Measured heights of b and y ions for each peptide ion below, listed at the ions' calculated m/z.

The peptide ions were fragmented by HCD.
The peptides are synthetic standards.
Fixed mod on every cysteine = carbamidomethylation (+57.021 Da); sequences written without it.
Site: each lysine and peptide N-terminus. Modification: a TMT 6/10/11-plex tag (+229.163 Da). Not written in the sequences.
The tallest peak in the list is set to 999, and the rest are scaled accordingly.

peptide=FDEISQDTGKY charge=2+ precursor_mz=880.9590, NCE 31
377.239 ... 125 b1+
492.266 ... 749 b2+
539.339 ... 125 y2+
596.361 ... 250 y3+
621.308 ... 624 b3+
697.408 ... 999 y4+
734.392 ... 624 b4+
790.422 ... 749 b10++
812.435 ... 250 y5+
821.424 ... 250 b5+
940.494 ... 250 y6+
1027.526 ... 999 y7+
1064.510 ... 999 b7+
1140.610 ... 250 y8+
1165.557 ... 125 b8+
1269.652 ... 500 y9+
1384.679 ... 375 y10+

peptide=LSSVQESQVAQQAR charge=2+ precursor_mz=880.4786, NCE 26
175.119 ... 350 y1+
246.156 ... 110 y2+
343.254 ... 999 b1+
374.215 ... 150 y3+
430.286 ... 370 b2+
502.273 ... 200 y4+
517.318 ... 320 b3+
573.310 ... 320 y5+
616.387 ... 500 b4+
672.379 ... 150 y6+
744.445 ... 260 b5+
800.437 ... 100 y7+
873.488 ... 480 b6+
887.469 ... 460 y8+
960.520 ... 80 b7+
1016.512 ... 160 y9+
1088.578 ... 100 b8+
1144.571 ... 220 y10+
1187.647 ... 150 b9+
1243.639 ... 80 y11+
1258.684 ... 90 b10+
1330.671 ... 80 y12+
1386.743 ... 30 b11+
1417.703 ... 170 y13+
1585.838 ... 20 b13+

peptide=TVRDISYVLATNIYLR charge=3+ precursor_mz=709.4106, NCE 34
175.119 ... 909 y1+
288.203 ... 110 y2+
293.697 ... 140 b3++
331.218 ... 30 b1+
351.211 ... 909 b4++
407.753 ... 90 b5++
430.286 ... 40 b2+
451.266 ... 450 y3+
482.285 ... 20 y8++
532.801 ... 649 b7++
564.350 ... 110 y4+
582.335 ... 999 b8++
638.877 ... 779 b9++
674.395 ... 599 b10++
678.393 ... 350 y5+
724.919 ... 260 b11++
779.441 ... 480 y6+
781.941 ... 410 b12++
838.483 ... 200 b13++
850.478 ... 619 y7+
901.530 ... 40 b6+
920.014 ... 70 b14++
963.562 ... 450 y8+
976.556 ... 60 b15++
1062.631 ... 120 y9+
1163.662 ... 80 b8+
1225.694 ... 30 y10+
1425.810 ... 30 y12+

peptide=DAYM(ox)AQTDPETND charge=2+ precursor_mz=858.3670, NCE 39
134.045 ... 20 y1+
248.088 ... 200 y2+
345.197 ... 450 b1+
349.135 ... 160 y3+
416.234 ... 579 b2+
575.231 ... 210 y5+
579.298 ... 999 b3+
726.333 ... 430 b4+
797.370 ... 210 b5+
925.429 ... 110 b6+
1026.476 ... 30 b7+
1141.503 ... 160 b8+

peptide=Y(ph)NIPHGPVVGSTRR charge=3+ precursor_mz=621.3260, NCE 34
175.119 ... 999 y1+
288.664 ... 60 y5++
331.220 ... 30 y2+
338.198 ... 50 y6++
432.268 ... 40 y3+
436.259 ... 390 y8++
464.770 ... 779 y9++
467.723 ... 669 b5++
473.200 ... 40 b1+
496.234 ... 589 b6++
519.300 ... 50 y4+
533.299 ... 100 y10++
544.760 ... 60 b7++
576.321 ... 240 y5+
581.826 ... 739 y11++
587.243 ... 240 b2+
594.294 ... 360 b8++
638.368 ... 60 y12++
643.828 ... 210 b9++
672.339 ... 260 b10++
675.390 ... 150 y6+
695.389 ... 30 y13++
700.327 ... 889 b3+
774.458 ... 50 y7+
797.380 ... 60 b4+
844.430 ... 529 b13++
871.511 ... 180 y8+
928.532 ... 210 y9+
934.439 ... 210 b5+
991.460 ... 90 b6+

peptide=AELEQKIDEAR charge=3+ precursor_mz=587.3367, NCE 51
175.119 ... 969 y1+
246.156 ... 849 y2+
301.207 ... 440 b1+
375.199 ... 609 y3+
430.250 ... 999 b2+
490.226 ... 80 y4+
543.334 ... 380 b3+
579.350 ... 40 b6++
603.310 ... 60 y5+
672.377 ... 360 b4+
693.406 ... 30 b8++
800.435 ... 140 b5+

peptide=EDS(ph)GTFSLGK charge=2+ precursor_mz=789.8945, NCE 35
359.213 ... 500 b1+
376.276 ... 480 y1+
433.297 ... 789 y2+
474.240 ... 999 b2+
546.381 ... 310 y3+
633.413 ... 410 y4+
780.482 ... 250 y5+
881.529 ... 60 y6+
938.551 ... 360 y7+
1105.549 ... 140 y8+

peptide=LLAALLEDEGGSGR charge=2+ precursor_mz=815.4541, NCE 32
175.119 ... 210 y1+
232.140 ... 50 y2+
319.172 ... 30 y3+
343.254 ... 999 b1+
376.194 ... 50 y4+
433.215 ... 430 y5+
456.338 ... 649 b2+
527.375 ... 509 b3+
562.258 ... 879 y6+
598.413 ... 649 b4+
677.285 ... 220 y7+
711.497 ... 500 b5+
824.581 ... 190 b6+

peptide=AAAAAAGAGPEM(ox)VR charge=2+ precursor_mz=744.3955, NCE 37
175.119 ... 939 y1+
274.187 ... 190 y2+
301.207 ... 939 b1+
372.244 ... 979 b2+
443.282 ... 969 b3+
514.319 ... 999 b4+
585.356 ... 949 b5+
656.393 ... 669 b6+
704.340 ... 60 y6+
713.414 ... 669 b7+
775.377 ... 30 y7+
784.451 ... 759 b8+
832.398 ... 90 y8+
841.473 ... 789 b9+
903.435 ... 90 y9+
974.472 ... 110 y10+
1045.510 ... 80 y11+
1067.568 ... 250 b11+
1116.547 ... 70 y12+
1187.584 ... 90 y13+
1214.604 ... 30 b12+

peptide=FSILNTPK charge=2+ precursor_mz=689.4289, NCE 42
376.276 ... 939 y1+
377.239 ... 380 b1+
464.271 ... 709 b2+
473.328 ... 999 y2+
574.376 ... 160 y3+
577.355 ... 370 b3+
688.419 ... 130 y4+
690.439 ... 210 b4+
801.503 ... 100 y5+
804.482 ... 230 b5+
905.529 ... 70 b6+
914.587 ... 20 y6+
1001.619 ... 50 y7+

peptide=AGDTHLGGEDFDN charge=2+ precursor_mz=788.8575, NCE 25
248.088 ... 20 y2+
301.207 ... 20 b1+
395.156 ... 30 y3+
412.727 ... 60 b6++
441.238 ... 50 b7++
469.748 ... 70 b8++
473.256 ... 340 b3+
510.183 ... 30 y4+
534.270 ... 280 b9++
574.303 ... 60 b4+
591.783 ... 759 b10++
639.226 ... 10 y5+
665.317 ... 400 b11++
696.247 ... 20 y6+
711.362 ... 290 b5+
722.831 ... 999 b12++
753.269 ... 140 y7+
824.446 ... 310 b6+
866.353 ... 90 y8+
881.468 ... 80 b7+
938.489 ... 20 b8+
1003.412 ... 20 y9+
1067.532 ... 30 b9+
1104.459 ... 80 y10+
1182.559 ... 20 b10+

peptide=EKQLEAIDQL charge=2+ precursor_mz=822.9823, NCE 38
132.102 ... 20 y1+
260.160 ... 30 y2+
359.213 ... 70 b1+
375.187 ... 20 y3+
543.832 ... 889 b5++
579.350 ... 859 b6++
635.892 ... 220 b7++
693.406 ... 999 b8++
716.471 ... 40 b2+
757.435 ... 130 b9++
844.529 ... 70 b3+
957.613 ... 40 b4+
1086.656 ... 120 b5+
1157.693 ... 110 b6+
1270.777 ... 30 b7+
1385.804 ... 60 b8+

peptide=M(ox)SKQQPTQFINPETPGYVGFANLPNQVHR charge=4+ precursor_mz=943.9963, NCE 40
175.119 ... 370 y1+
312.178 ... 190 y2+
375.704 ... 70 y6++
377.206 ... 20 b1+
411.246 ... 140 y3+
475.281 ... 110 b4++
539.305 ... 420 y4+
638.360 ... 120 b7++
653.348 ... 90 y5+
702.389 ... 619 b8++
750.401 ... 999 y6+
775.924 ... 500 b9++
832.466 ... 230 b10++
863.485 ... 180 y7+
889.487 ... 430 b11++
949.554 ... 30 b4+
977.528 ... 290 y8+
1002.535 ... 60 b13++
1048.565 ... 290 y9+
1077.613 ... 150 b5+
1195.633 ... 140 y10+
1252.655 ... 619 y11+
1351.723 ... 130 y12+
1668.860 ... 100 y15+

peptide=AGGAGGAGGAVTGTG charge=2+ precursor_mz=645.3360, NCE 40
177.087 ... 200 y2+
234.108 ... 40 y3+
301.207 ... 100 b1+
335.156 ... 20 y4+
358.229 ... 50 b2+
415.250 ... 100 b3+
486.287 ... 160 b4+
543.309 ... 170 b5+
600.330 ... 739 b6+
671.367 ... 230 b7+
728.389 ... 210 b8+
785.410 ... 969 b9+
856.447 ... 999 b10+
955.516 ... 120 b11+
1056.564 ... 30 b12+